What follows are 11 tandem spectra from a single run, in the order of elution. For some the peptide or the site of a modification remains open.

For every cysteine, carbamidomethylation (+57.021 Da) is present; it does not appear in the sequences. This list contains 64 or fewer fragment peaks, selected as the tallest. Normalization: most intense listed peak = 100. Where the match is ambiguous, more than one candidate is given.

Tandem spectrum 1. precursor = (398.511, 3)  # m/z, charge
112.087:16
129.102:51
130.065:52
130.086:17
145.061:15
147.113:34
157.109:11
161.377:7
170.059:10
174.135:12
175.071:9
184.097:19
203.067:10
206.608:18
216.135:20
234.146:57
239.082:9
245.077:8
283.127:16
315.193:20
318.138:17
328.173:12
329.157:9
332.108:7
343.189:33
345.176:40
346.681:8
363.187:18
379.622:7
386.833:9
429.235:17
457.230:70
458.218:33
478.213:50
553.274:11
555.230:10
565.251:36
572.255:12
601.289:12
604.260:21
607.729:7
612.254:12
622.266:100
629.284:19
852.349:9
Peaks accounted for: 112.087 (imm R-17), 129.102 (y1-18), 130.086 (y1-17), 145.061 (internal-GS), 147.113 (y1), 175.071 (internal-SD-28), 203.067 (internal-SD), 216.135 (y2-18), 234.146 (y2), 245.077 (internal-DE), 283.127 (y5^2), 315.193 (a2), 332.108 (internal-SDE), 343.189 (b2), 345.176 (y3-18), 363.187 (y3), 429.235 (a3), 457.230 (b3), 478.213 (y4), 555.230 (b4-17), 565.251 (y5), 572.255 (b4), 604.260 (y6-18), 612.254 (b5-17), 622.266 (y6), 629.284 (b5)
Proposed peptides: {"RWNN[+0.9840]GSDESK": "likely", "RWN[+0.9840]NGSDESK": "unlikely"}
From protein: ATP synthase subunit alpha, mitochondrial (ATP1, P07251); Organism: Saccharomyces cerevisiae

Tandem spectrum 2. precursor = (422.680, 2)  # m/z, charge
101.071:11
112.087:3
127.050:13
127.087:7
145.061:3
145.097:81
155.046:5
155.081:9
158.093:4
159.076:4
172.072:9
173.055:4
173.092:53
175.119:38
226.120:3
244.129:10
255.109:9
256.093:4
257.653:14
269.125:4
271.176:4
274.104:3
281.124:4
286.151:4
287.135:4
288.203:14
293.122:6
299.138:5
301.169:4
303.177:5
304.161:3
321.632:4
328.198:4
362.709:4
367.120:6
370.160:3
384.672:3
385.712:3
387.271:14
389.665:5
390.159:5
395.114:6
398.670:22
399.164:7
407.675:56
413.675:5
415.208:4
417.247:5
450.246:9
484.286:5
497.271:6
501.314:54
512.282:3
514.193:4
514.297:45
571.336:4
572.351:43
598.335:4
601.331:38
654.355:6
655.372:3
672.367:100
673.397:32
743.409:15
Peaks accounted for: 101.071 (imm Q), 112.087 (imm R-17), 158.093 (y1-17), 175.119 (y1), 286.151 (y2-17), 293.122 (y4-18^2), 303.177 (y2), 321.632 (y5-18^2), 367.120 (a4), 370.160 (y6-18^2), 395.114 (b4), 413.675 (parent-18^2), 450.246 (y3)
Proposed peptides: {"SPGEFQR + an aluminium ion in place of three protons (+23.958 Da) (site open)": "unlikely"}

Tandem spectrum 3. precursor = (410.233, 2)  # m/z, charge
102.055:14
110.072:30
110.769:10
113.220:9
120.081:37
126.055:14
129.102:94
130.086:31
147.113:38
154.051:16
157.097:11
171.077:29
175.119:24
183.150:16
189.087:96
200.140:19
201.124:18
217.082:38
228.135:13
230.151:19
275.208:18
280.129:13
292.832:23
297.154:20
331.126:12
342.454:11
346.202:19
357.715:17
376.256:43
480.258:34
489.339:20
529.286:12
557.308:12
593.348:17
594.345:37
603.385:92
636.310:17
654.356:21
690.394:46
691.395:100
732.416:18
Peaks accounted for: 102.055 (imm E), 129.102 (y1-18), 130.086 (y1-17), 147.113 (y1), 189.087 (a2), 217.082 (b2), 275.208 (y2), 331.126 (b3), 357.715 (y6-18^2), 376.256 (y3), 489.339 (y4), 603.385 (y5)
Proposed peptides: {"SENITKK": "confident"}
Intensity explained: 44%; From protein: Ferrochelatase, mitochondrial (HEM15, P16622); Organism: Saccharomyces cerevisiae

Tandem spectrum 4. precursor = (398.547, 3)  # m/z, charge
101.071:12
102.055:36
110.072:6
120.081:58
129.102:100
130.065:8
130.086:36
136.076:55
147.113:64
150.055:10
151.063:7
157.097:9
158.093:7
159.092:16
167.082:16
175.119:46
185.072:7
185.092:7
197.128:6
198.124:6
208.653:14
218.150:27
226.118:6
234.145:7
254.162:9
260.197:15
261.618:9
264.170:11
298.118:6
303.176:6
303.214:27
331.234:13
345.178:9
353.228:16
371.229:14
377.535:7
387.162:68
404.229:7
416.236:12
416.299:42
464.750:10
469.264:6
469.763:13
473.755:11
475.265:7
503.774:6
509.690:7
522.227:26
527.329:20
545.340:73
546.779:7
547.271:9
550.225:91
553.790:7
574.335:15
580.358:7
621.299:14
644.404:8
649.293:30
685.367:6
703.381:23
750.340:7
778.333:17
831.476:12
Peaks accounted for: 102.055 (imm E), 136.076 (imm Y), 158.093 (y1-17), 175.119 (y1), 208.653 (y3^2), 264.170 (y4-18^2), 303.214 (y2), 371.229 (internal-ELK), 387.162 (b3), 416.299 (y3), 522.227 (a4), 527.329 (y4-18), 545.340 (y4), 550.225 (b4), 621.299 (a5), 644.404 (y5), 649.293 (b5), 750.340 (a6), 778.333 (b6)
Proposed peptides: {"[+27.9949]-SRDYVELKR": "likely", "S[+27.9949]RDYVELKR": "unlikely"}
From protein: Prohibitin-2 (PHB2, P50085); Organism: Saccharomyces cerevisiae

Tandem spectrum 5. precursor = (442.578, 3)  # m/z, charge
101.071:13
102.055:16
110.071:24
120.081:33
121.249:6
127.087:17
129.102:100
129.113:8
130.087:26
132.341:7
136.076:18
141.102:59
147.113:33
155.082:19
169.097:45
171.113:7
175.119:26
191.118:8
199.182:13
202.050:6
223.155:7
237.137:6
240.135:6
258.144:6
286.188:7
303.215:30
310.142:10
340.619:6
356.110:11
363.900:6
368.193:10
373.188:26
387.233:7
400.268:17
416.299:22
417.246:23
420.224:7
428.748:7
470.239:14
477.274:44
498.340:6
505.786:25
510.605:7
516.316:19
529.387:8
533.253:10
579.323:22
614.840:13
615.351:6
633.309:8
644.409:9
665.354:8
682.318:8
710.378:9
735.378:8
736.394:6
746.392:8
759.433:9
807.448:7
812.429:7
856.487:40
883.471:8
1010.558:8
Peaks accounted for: 101.071 (imm Q), 120.081 (imm F), 127.087 (internal-GP-28), 129.102 (y1-18), 130.087 (y1-17), 141.102 (a2), 147.113 (y1), 155.082 (internal-GP), 169.097 (b2), 171.113 (internal-VA), 258.144 (y2-17), 310.142 (internal-PPD), 373.188 (b4), 417.246 (y4), 428.748 (y8^2), 470.239 (b5), 477.274 (y9^2), 505.786 (y10^2), 516.316 (y5), 579.323 (y11^2), 614.840 (y12^2), 644.409 (y6), 682.318 (b7), 759.433 (y7), 856.487 (y8), 1010.558 (y10)
Proposed peptides: {"PAFGPPDKVAAQK": "confident"}
Intensity explained: 63%; From protein: Cytochrome c oxidase subunit 13, mitochondrial (COX13, P32799); Organism: Saccharomyces cerevisiae

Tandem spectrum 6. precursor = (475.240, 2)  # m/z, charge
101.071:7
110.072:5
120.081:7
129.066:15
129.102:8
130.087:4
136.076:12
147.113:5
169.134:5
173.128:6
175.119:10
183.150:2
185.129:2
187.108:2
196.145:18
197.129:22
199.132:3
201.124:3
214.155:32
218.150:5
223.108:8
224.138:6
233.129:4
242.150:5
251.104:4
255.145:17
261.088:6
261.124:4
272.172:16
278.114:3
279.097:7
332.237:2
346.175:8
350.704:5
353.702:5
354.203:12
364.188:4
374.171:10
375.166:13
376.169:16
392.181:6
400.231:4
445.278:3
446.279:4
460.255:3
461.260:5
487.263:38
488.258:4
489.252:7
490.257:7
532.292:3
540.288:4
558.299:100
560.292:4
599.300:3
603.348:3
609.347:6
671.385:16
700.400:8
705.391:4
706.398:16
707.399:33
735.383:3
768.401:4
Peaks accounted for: 101.071 (imm Q), 136.076 (imm Y), 173.128 (internal-SI-28), 175.119 (y1), 185.129 (internal-IA), 201.124 (internal-SI), 251.104 (a2), 255.145 (y2-17), 261.088 (b2-18), 272.172 (y2), 279.097 (b2), 364.188 (a3), 374.171 (b3-18), 392.181 (b3), 400.231 (y3), 487.263 (y4), 540.288 (y5-18), 558.299 (y5), 671.385 (y6)
Proposed peptides: {"[+27.9949]-YSIASQPR": "likely", "YS[+27.9949]IASQPR": "unlikely"}
From protein: Single-stranded DNA-binding protein RIM1, mitochondrial (RIM1, P32445); Organism: Saccharomyces cerevisiae

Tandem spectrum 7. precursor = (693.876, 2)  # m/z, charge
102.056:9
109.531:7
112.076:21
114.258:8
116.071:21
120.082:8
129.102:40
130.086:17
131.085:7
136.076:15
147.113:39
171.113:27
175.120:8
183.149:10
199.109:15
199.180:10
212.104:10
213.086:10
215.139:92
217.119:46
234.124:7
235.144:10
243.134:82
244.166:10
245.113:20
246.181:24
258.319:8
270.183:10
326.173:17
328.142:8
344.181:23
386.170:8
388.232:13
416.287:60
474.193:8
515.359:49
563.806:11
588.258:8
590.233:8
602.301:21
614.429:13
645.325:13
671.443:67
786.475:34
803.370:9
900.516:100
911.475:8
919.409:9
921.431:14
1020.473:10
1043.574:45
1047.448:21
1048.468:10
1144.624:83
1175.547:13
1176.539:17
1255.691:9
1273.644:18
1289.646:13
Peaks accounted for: 102.056 (imm E), 129.102 (y1-18), 130.086 (y1-17), 147.113 (y1), 171.113 (internal-GL), 215.139 (a2), 217.119 (internal-TE[+14.0157]-28), 243.134 (b2), 245.113 (internal-TE[+14.0157]), 246.181 (y2), 270.183 (internal-VGL), 326.173 (b3-18), 344.181 (b3), 386.170 (internal-NDGV), 416.287 (y4), 515.359 (y5), 563.806 (y11-18^2), 614.429 (y6), 671.443 (y7), 786.475 (y8), 900.516 (y9), 1043.574 (y10), 1144.624 (y11)
Proposed peptides: {"LETE[+14.0157]NDGVVGLVK": "probable"}
Intensity explained: 69%; From protein: Succinate dehydrogenase [ubiquinone] cytochrome b small subunit, mitochondrial (SDH4, P37298); Organism: Saccharomyces cerevisiae

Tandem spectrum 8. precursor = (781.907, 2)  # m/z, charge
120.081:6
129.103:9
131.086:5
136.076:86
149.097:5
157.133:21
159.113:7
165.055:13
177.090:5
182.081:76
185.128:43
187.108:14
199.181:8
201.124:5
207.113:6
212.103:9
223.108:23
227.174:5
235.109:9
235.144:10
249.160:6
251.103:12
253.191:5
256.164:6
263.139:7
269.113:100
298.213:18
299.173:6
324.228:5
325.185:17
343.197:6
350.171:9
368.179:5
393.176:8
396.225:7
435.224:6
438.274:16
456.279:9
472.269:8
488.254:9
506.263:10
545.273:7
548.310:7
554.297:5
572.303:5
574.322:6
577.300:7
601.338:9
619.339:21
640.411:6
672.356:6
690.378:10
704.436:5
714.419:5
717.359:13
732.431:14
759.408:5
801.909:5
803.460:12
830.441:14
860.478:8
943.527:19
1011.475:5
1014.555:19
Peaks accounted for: 136.076 (imm Y), 157.133 (a2), 159.113 (internal-VS-28), 182.081 (y1), 185.128 (b2), 187.108 (internal-VS), 199.181 (internal-LL-28), 207.113 (internal-AY-28), 227.174 (internal-LL), 235.109 (internal-AY), 235.144 (internal-YV-28), 251.103 (y2-18), 256.164 (internal-ALA), 263.139 (internal-YV), 269.113 (y2), 298.213 (b3), 343.197 (internal-SALA), 350.171 (y3-18), 368.179 (y3), 393.176 (internal-GTAY), 435.224 (internal-LYSA), 548.310 (b5), 601.338 (b6-18), 619.339 (b6), 704.436 (a7), 714.419 (b7-18), 732.431 (b7), 803.460 (b8), 860.478 (b9), 943.527 (b10-18), 1014.555 (b11-18)
Proposed peptides: {"ALLYSALAGTAYVSY": "confident"}
Intensity explained: 68%; From protein: External NADH-ubiquinone oxidoreductase 1, mitochondrial (NDE1, P40215); Organism: Saccharomyces cerevisiae

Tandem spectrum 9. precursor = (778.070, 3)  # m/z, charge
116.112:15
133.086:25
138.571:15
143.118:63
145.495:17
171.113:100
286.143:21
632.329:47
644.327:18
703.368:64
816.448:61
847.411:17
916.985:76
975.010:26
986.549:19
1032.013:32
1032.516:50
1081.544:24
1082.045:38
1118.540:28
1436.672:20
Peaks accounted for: 143.118 (a2), 171.113 (b2), 286.143 (internal-AVD), 632.329 (y6), 703.368 (y7), 816.448 (y8), 916.985 (y18^2), 986.549 (y10), 1032.013 (y20^2), 1032.516 (y20^2 iso1), 1081.544 (y21^2), 1082.045 (y21^2 iso1), 1118.540 (b11)
Proposed peptides: {"VAVDDPSVLAEVEAVLAGVEAEK, carrying a sodium ion in place of a proton (+21.982 Da) at an undetermined site": "possible"}

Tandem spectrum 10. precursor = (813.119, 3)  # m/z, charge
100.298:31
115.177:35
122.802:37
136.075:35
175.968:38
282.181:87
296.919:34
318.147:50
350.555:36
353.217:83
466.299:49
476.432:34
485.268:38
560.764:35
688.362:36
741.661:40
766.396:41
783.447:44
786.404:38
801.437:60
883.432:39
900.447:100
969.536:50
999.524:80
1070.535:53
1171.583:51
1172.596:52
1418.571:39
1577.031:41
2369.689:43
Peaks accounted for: 136.075 (imm Y), 282.181 (b3-18), 353.217 (internal-ALPA), 466.299 (internal-PAIAL), 688.362 (b6), 783.447 (b7-18), 786.404 (y6), 801.437 (b7), 883.432 (y7-17), 900.447 (y7), 969.536 (b9), 999.524 (y8), 1070.535 (y9), 1171.583 (y10), 1172.596 (y10 iso1)
Proposed peptides: {"ISVW[+31.9898]VALPAIALTAVNTYFVEK": "possible"}

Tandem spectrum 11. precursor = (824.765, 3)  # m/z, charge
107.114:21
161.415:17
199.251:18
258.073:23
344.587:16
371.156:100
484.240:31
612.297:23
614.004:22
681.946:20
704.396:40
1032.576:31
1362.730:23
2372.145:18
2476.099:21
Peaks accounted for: 258.073 (b2), 371.156 (b3), 484.240 (b4), 612.297 (b6), 704.396 (y6), 1032.576 (y9), 1362.730 (y12)
Proposed peptides: {"[+27.9949]-NDLIAGAIGGTVGCLLNTPFDVVK": "possible"}

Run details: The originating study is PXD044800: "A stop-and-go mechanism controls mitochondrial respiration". The biological source of the sample is Saccharomyces cerevisiae. The protein sample was treated with trypsin for digestion. MS used: Orbitrap Exploris 480.